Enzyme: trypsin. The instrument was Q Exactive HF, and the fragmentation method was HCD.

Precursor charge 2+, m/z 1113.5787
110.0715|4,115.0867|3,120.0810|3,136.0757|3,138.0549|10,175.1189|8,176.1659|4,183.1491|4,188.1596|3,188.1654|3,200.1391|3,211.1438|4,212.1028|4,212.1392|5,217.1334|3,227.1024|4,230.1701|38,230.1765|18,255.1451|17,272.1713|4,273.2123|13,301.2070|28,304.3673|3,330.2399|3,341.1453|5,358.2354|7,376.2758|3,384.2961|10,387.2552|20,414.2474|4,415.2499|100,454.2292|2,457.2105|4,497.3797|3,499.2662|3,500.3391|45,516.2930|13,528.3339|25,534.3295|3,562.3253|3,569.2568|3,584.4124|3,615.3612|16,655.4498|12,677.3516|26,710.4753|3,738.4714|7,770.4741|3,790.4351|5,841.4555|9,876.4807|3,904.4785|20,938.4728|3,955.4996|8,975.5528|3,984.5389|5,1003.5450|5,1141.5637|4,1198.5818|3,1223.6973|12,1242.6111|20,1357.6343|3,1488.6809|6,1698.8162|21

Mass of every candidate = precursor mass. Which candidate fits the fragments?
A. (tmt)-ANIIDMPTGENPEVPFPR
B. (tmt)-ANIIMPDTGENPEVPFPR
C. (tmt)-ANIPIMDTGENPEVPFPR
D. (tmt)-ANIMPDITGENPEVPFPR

C
b and y ions matched: 13 for A, 14 for B, 16 for C and 13 for D.

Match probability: 0.99
Fragment matches: y1 (175.1189) | y2 (272.1713) | y4 (516.2930) | y5 (615.3612) | y7 (841.4555) | y8 (955.4996) | y10 (1141.5637) | y11 (1242.6111) | y12 (1357.6343) | y13 (1488.6809) | y15 (1698.8162) | b1 (301.2070) | b2 (415.2499) | b3 (528.3339) | b5 (738.4714) | b7 (984.5389) | y2-NH3 (255.1451) | y4-NH3 (499.2662) | y8-NH3 (938.4728) | a1 (273.2123) | a2 (387.2552) | a3 (500.3391) | a5 (710.4753) | internal-IP-CO (183.1491) | internal-IP (211.1438) | internal-NP (212.1028) | internal-PE (227.1024) | internal-ENP (341.1453) | internal-PIMD (457.2105) | imm F (120.0810) | whole tag (230.1701)